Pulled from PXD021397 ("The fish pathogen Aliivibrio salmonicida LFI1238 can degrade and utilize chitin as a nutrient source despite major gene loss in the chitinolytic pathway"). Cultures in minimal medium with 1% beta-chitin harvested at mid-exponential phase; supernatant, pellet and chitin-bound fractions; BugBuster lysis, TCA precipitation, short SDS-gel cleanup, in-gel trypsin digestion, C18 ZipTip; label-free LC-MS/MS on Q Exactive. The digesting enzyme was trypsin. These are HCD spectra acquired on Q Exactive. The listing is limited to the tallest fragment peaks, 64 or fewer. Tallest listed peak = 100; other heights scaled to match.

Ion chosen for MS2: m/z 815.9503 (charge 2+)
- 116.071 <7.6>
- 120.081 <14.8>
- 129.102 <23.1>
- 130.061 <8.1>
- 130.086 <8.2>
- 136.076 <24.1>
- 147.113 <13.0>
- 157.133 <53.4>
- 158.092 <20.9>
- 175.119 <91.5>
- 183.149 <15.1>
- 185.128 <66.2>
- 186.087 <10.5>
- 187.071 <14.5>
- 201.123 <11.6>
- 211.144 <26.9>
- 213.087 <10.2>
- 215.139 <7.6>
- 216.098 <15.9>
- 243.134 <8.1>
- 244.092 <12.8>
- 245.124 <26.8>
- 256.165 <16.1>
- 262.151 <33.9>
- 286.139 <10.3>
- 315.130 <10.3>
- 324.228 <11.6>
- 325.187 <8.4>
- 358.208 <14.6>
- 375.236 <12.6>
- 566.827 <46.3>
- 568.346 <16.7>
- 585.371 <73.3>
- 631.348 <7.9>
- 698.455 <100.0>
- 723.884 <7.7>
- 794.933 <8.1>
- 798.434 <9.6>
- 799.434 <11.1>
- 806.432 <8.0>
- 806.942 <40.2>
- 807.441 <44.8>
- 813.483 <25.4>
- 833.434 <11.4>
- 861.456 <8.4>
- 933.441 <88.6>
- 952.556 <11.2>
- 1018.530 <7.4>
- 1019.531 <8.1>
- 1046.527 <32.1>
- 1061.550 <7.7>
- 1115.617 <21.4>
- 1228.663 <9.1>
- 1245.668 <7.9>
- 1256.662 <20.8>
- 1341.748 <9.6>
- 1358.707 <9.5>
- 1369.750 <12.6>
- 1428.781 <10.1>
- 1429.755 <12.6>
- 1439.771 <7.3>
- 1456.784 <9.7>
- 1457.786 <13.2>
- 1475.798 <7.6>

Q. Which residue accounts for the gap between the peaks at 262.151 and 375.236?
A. gap=113.085; residue=leucine or isoleucine (L/I); residue mass=113.084

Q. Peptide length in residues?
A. The peptide has 14 residues.

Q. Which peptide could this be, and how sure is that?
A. ALANEYRDIPLLSR [99%]

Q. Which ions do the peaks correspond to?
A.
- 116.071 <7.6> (unassigned)
- 120.081 <14.8> (unassigned)
- 129.102 <23.1> (unassigned)
- 130.061 <8.1> (unassigned)
- 130.086 <8.2> (unassigned)
- 136.076 <24.1> (immonium Y)
- 147.113 <13.0> (unassigned)
- 157.133 <53.4> (a2)
- 158.092 <20.9> (y1-NH3)
- 175.119 <91.5> (y1)
- 183.149 <15.1> (internal-IP-CO)
- 185.128 <66.2> (b2)
- 186.087 <10.5> (internal-AN)
- 187.071 <14.5> (unassigned)
- 201.123 <11.6> (internal-LS)
- 211.144 <26.9> (internal-IP)
- 213.087 <10.2> (unassigned)
- 215.139 <7.6> (unassigned)
- 216.098 <15.9> (internal-NE-CO)
- 243.134 <8.1> (unassigned)
- 244.092 <12.8> (internal-NE)
- 245.124 <26.8> (y2-NH3)
- 256.165 <16.1> (b3)
- 262.151 <33.9> (y2)
- 286.139 <10.3> (unassigned)
- 315.130 <10.3> (internal-ANE)
- 324.228 <11.6> (internal-IPL)
- 325.187 <8.4> (unassigned)
- 358.208 <14.6> (y3-NH3)
- 375.236 <12.6> (y3)
- 566.827 <46.3> (y9++)
- 568.346 <16.7> (y5-NH3)
- 585.371 <73.3> (y5)
- 631.348 <7.9> (y10++)
- 698.455 <100.0> (y6)
- 723.884 <7.7> (y12++)
- 794.933 <8.1> (unassigned)
- 798.434 <9.6> (unassigned)
- 799.434 <11.1> (unassigned)
- 806.432 <8.0> (unassigned)
- 806.942 <40.2> (parent-H2O++)
- 807.441 <44.8> (parent-NH3++)
- 813.483 <25.4> (y7)
- 833.434 <11.4> (unassigned)
- 861.456 <8.4> (unassigned)
- 933.441 <88.6> (b8)
- 952.556 <11.2> (y8-NH3)
- 1018.530 <7.4> (a9)
- 1019.531 <8.1> (a9 isotope)
- 1046.527 <32.1> (b9)
- 1061.550 <7.7> (unassigned)
- 1115.617 <21.4> (y9-NH3)
- 1228.663 <9.1> (a11)
- 1245.668 <7.9> (unassigned)
- 1256.662 <20.8> (b11)
- 1341.748 <9.6> (a12)
- 1358.707 <9.5> (y11-NH3)
- 1369.750 <12.6> (b12)
- 1428.781 <10.1> (a13)
- 1429.755 <12.6> (y12-NH3)
- 1439.771 <7.3> (unassigned)
- 1456.784 <9.7> (b13)
- 1457.786 <13.2> (b13 isotope)
- 1475.798 <7.6> (unassigned)

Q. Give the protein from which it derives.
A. Adenylosuccinate lyase (purB, B6EIL0), residues 156 to 169.

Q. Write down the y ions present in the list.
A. y1, y2, y3, y5, y6, y7, y9, y10 and y12.